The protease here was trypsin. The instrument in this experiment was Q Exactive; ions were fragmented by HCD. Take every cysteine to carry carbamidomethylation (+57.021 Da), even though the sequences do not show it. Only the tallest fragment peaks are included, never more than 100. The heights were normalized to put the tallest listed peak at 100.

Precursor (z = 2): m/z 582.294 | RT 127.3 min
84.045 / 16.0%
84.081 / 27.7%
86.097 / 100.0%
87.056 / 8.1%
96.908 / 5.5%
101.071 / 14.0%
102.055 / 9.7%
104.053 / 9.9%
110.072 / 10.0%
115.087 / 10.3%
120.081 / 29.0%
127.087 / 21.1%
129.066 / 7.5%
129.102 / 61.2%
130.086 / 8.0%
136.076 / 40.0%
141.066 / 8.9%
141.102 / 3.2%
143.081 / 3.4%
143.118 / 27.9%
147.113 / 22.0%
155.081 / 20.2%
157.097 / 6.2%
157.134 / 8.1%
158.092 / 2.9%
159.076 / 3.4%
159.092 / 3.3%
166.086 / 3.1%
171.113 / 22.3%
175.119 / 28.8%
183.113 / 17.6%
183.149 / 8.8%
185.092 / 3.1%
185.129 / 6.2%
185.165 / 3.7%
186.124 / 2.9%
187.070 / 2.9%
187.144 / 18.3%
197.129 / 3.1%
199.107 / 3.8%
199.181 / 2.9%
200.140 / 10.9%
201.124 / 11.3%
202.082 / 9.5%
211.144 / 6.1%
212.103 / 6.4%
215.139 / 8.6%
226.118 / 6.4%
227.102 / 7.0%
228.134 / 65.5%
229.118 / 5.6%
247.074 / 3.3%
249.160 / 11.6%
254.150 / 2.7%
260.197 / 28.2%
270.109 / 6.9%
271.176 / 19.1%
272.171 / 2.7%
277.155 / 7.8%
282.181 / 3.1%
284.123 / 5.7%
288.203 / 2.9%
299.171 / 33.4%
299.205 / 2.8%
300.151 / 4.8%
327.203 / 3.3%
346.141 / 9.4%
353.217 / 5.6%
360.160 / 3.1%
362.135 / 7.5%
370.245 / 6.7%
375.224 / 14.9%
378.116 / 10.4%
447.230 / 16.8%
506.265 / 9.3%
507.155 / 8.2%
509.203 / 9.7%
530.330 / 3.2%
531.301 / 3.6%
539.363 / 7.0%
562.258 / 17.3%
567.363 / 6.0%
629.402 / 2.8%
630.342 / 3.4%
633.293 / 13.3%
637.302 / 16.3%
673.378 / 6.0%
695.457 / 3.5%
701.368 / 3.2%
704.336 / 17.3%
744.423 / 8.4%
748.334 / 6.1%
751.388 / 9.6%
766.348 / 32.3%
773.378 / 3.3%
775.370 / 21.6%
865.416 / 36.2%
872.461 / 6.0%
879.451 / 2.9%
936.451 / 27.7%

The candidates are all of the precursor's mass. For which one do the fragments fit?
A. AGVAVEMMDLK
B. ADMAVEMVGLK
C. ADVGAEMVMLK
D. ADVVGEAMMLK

A, namely AGVAVEMMDLK.

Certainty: 0.99
Fragment ions: immonium E-H2O at 84.05; immonium K-NH3 at 84.08; immonium L/I at 86.10; a2 at 101.07; immonium E at 102.06; immonium M at 104.05; b2 at 129.07; y1-H2O at 129.10; y1-NH3 at 130.09; y1 at 147.11; a3 at 200.14; b3 at 228.13; y2 at 260.20; a4 at 271.18; b4 at 299.17; int(GVAV) at 327.20; int(VEM) at 360.16; y3 at 375.22; int(MMD) at 378.12; y4 at 506.27; int(EMMD) at 507.16; y5 at 637.30; y6-H2O at 748.33; y6 at 766.35; y7 at 865.42; y8 at 936.45
Looks chimeric with: MKTPLTEAVAAADSQGR, charge 3, m/z 582.63; its peaks: y1 at 175.12; y4 at 447.23; y5 at 562.26; y6 at 633.29; y7 at 704.34; y8 at 775.37